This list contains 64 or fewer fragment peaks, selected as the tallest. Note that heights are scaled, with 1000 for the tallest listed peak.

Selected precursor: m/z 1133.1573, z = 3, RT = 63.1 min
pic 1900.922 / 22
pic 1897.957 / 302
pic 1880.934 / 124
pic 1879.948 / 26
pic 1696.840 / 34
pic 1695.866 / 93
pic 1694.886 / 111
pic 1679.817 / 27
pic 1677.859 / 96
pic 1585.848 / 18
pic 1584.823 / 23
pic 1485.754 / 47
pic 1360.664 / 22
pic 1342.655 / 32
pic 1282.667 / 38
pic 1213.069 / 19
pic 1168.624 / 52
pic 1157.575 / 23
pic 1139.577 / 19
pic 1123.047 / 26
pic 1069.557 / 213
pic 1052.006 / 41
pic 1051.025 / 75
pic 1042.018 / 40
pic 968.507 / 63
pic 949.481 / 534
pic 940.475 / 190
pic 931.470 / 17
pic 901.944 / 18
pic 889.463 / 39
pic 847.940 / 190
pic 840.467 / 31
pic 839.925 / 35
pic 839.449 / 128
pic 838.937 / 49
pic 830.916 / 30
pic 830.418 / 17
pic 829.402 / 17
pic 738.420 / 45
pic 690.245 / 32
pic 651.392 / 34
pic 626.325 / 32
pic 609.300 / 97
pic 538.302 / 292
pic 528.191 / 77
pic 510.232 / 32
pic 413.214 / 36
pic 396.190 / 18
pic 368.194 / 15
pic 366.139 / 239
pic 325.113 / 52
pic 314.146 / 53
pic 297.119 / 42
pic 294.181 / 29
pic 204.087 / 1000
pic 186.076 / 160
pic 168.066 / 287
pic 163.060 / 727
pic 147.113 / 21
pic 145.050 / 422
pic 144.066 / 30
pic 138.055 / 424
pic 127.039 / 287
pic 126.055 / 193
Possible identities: {"QGQVN(HexNAc2Hex8)VTETSLPFFK": 0.90}
Chemical formula: C141H225N21O74
Monoisotopic mass: 3396.4489 Da
Precursor error: +0.4 ppm
Matched intensity: 61%
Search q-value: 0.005
Source protein: glucan 1,4-alpha-glucosidase (AO090003000321, Q2ULP9)
Order not shown by the fragments: Q1-Q3, E8-T9, P12-F13
Ion assignments:
pic 1900.922 / 22 n/a
pic 1897.957 / 302 Y1
pic 1880.934 / 124 n/a
pic 1879.948 / 26 n/a
pic 1696.840 / 34 n/a
pic 1695.866 / 93 n/a
pic 1694.886 / 111 Y0
pic 1679.817 / 27 n/a
pic 1677.859 / 96 n/a
pic 1585.848 / 18 n/a
pic 1584.823 / 23 n/a
pic 1485.754 / 47 n/a
pic 1360.664 / 22 n/a
pic 1342.655 / 32 n/a
pic 1282.667 / 38 y11
pic 1213.069 / 19 Y4^2+
pic 1168.624 / 52 y10
pic 1157.575 / 23 b11
pic 1139.577 / 19 b11-H2O
pic 1123.047 / 26 n/a
pic 1069.557 / 213 y9
pic 1052.006 / 41 n/a
pic 1051.025 / 75 Y2^2+
pic 1042.018 / 40 n/a
pic 968.507 / 63 y8
pic 949.481 / 534 Y1^2+
pic 940.475 / 190 n/a
pic 931.470 / 17 n/a
pic 901.944 / 18 n/a
pic 889.463 / 39 n/a
pic 847.940 / 190 Y0^2+
pic 840.467 / 31 n/a
pic 839.925 / 35 n/a
pic 839.449 / 128 n/a
pic 838.937 / 49 n/a
pic 830.916 / 30 n/a
pic 830.418 / 17 n/a
pic 829.402 / 17 n/a
pic 738.420 / 45 y6
pic 690.245 / 32 n/a
pic 651.392 / 34 y5
pic 626.325 / 32 b6
pic 609.300 / 97 b6-NH3
pic 538.302 / 292 y4
pic 528.191 / 77 Hex2HexNAc oxonium
pic 510.232 / 32 b5-NH3
pic 413.214 / 36 b4
pic 396.190 / 18 b4-NH3
pic 368.194 / 15 n/a
pic 366.139 / 239 HexHexNAc oxonium
pic 325.113 / 52 n/a
pic 314.146 / 53 b3
pic 297.119 / 42 b3-NH3
pic 294.181 / 29 y2
pic 204.087 / 1000 HexNAc oxonium
pic 186.076 / 160 HexNAc-H2O oxonium
pic 168.066 / 287 HexNAc-2H2O oxonium
pic 163.060 / 727 n/a
pic 147.113 / 21 y1
pic 145.050 / 422 n/a
pic 144.066 / 30 HexNAc fragment oxonium
pic 138.055 / 424 HexNAc fragment oxonium
pic 127.039 / 287 n/a
pic 126.055 / 193 n/a

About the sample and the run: Species listed for the study: Lathyrus oleraceus and Aspergillus oryzae RIB40. The study asks how spore inoculum size affects solid-state fermentation of whole yellow pea by Aspergillus oryzae, grown for 7 days. Aqueous extracts of colonized peas from different inoculum sizes were compared by secretome proteomics, alongside enzyme assays, colonization, biomass loss and sporulation. Sample details: material: aqueous extract of colonized pea; time: 7 days; medium: whole yellow pea (solid-state fermentation). Proteins were subjected to digestion with trypsin. What were the spectra measured on? Orbitrap Exploris 480.